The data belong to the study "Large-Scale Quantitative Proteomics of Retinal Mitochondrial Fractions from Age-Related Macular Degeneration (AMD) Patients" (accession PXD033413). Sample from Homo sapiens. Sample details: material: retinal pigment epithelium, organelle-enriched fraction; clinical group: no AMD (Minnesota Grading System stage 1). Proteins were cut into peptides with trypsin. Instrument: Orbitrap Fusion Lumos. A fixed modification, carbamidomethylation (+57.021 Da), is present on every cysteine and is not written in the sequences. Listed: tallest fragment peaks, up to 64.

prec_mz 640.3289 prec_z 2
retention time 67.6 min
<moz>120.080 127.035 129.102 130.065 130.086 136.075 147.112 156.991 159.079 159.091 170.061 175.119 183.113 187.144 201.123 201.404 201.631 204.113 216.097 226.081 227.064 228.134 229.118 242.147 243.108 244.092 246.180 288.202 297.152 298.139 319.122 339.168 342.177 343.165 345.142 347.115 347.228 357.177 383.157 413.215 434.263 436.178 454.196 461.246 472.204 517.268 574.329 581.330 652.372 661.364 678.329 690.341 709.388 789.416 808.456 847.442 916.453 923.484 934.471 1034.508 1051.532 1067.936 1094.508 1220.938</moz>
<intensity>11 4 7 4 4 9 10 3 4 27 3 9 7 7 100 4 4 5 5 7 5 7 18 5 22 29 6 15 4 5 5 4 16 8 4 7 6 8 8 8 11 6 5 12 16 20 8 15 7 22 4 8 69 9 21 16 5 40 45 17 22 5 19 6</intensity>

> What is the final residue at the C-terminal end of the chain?
K = lysine.

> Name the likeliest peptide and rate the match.
DIQDVGAFSTVK
Probability: 99%

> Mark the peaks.
- y1, 147.112
- y2, 246.180
- y3, 347.228
- y4, 434.263
- y5, 581.330
- y6, 652.372
- y7, 709.388
- y8, 808.456
- y9, 923.484
- y10, 1051.532
- b2, 229.118
- b3, 357.177
- b4, 472.204
- y1-H2O, 129.102
- y1-NH3, 130.086
- y10-NH3, 1034.508
- y10-H2O++, 517.268
- b3-H2O, 339.168
- b4-H2O, 454.196
- a2, 201.123
- int(QD-CO), 216.097
- int(VGA), 228.134
- int(IQ), 242.147
- int(QD), 244.092
- imm F, 120.080

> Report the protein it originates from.
Rhodopsin kinase GRK1 (GRK1, Q15835), residues 483 to 494.

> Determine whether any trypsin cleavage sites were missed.
None present.

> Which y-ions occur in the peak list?
y1, y2, y3, y4, y5, y6, y7, y8, y9 and y10.

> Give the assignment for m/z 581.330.
The peak at m/z 581.330 is y5: the last 5 residues (FSTVK), charge 1+.